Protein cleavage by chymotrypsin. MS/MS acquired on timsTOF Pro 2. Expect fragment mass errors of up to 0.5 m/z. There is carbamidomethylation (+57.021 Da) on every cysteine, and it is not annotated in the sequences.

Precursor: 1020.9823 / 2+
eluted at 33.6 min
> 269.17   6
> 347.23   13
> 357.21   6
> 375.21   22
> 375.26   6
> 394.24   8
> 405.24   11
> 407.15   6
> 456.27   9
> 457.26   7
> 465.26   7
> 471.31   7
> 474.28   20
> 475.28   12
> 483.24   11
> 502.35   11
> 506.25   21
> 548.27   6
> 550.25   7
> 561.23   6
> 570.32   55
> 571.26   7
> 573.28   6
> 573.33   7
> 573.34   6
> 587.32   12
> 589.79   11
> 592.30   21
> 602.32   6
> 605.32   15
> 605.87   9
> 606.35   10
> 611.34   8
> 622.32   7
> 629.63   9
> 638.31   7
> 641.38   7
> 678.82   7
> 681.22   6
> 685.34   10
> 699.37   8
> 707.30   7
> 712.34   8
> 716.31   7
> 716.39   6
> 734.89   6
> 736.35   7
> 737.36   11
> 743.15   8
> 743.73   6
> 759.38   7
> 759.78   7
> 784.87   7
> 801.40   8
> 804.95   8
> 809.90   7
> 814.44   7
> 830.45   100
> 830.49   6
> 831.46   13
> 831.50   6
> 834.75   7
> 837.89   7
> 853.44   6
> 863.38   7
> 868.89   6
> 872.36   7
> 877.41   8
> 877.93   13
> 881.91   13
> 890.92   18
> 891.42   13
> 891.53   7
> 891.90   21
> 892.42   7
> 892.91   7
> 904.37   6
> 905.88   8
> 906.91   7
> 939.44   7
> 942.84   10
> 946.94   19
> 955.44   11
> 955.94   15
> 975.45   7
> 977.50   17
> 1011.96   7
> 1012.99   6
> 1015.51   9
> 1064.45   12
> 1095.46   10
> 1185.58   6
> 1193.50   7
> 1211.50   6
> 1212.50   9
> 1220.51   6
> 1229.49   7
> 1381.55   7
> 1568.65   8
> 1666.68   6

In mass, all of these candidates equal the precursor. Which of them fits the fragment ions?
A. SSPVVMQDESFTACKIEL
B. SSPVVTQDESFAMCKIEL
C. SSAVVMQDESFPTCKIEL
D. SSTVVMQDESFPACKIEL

D: SSTVVMQDESFPACKIEL.

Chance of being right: 0.98
Fragment assignments: y7 830.45, b4 375.21, b5 474.28, b16^2 890.92, b6 605.32, a4 347.23, b6-H2O 587.32, b10 1064.45, y4 502.35, b17^2 955.44, b5-H2O 456.27, b7-NH3 716.31, parent-H2O^2 1011.96, b11-H2O 1193.50, b4-H2O 357.21, b11 1211.50